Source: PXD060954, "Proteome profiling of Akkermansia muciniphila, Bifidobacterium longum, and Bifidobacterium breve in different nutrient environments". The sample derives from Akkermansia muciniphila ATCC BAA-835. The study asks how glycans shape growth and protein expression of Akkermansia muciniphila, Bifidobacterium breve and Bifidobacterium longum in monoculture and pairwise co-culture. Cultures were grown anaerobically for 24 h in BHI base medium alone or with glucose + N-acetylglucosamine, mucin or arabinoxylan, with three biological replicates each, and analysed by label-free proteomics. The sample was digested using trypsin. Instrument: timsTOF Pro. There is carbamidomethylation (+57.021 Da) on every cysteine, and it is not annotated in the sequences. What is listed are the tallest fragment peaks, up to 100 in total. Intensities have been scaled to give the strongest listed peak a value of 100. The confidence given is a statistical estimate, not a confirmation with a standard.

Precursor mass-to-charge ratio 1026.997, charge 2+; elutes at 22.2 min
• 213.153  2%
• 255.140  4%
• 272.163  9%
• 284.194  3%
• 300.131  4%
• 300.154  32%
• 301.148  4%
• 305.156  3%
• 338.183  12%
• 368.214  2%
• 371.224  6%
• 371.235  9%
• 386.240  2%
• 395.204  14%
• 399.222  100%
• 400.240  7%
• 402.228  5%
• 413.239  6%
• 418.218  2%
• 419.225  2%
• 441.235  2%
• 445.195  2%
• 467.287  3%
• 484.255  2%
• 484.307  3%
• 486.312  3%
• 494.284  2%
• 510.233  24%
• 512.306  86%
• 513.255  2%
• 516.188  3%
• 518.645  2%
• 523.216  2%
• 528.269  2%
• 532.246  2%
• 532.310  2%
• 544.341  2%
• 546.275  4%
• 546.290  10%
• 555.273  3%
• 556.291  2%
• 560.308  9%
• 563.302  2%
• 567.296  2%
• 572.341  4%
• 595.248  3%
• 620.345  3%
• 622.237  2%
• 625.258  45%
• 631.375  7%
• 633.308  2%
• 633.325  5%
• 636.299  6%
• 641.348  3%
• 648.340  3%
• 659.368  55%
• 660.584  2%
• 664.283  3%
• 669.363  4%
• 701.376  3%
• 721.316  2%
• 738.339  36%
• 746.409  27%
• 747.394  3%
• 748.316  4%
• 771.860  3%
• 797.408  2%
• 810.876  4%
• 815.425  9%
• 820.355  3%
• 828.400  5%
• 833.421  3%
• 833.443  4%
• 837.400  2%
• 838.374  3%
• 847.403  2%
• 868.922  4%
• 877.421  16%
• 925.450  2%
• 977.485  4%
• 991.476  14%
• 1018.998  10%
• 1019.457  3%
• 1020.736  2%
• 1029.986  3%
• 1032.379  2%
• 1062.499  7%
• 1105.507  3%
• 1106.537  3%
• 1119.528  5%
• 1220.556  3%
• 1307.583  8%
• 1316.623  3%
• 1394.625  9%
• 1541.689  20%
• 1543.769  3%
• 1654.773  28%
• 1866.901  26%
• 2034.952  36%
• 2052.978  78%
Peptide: DALVIFSSDNGPVLDDGYR
Assignment confidence: 0.99
Next best: n/a
PTMs: none | Elemental formula: C90H137N23O32 | Theoretical neutral mass: 2051.9800 Da | Share of listed intensity explained: 72% | Cleavages seen: 16 of 18 | Protein: Sulfatase (Amuc_0121, B2ULS2) | Protein positions: 322-340 | Organism: Akkermansia muciniphila | Precursor neutral mass: 2051.979 Da
What each peak is: y2 338.183; y3 395.204; y4 510.233; y5 625.258; y6 738.339; y7 837.400; y9 991.476; y10 1105.507; y11 1220.556; y12 1307.583; y13 1394.625; y14 1541.689; y15 1654.773; y16++ 877.421; y17 1866.901; b3 300.154; b4 399.222; b5 512.306; b6 659.368; b7 746.409; b8 833.443; b10 1062.499; b11 1119.528; b15 1543.769; y6-NH3 721.316; y16-NH3++ 868.922; y17-NH3++ 925.450; b8-H2O 815.425; a3 272.163; a6 631.375; precursor 2052.978; int(ALV) 284.194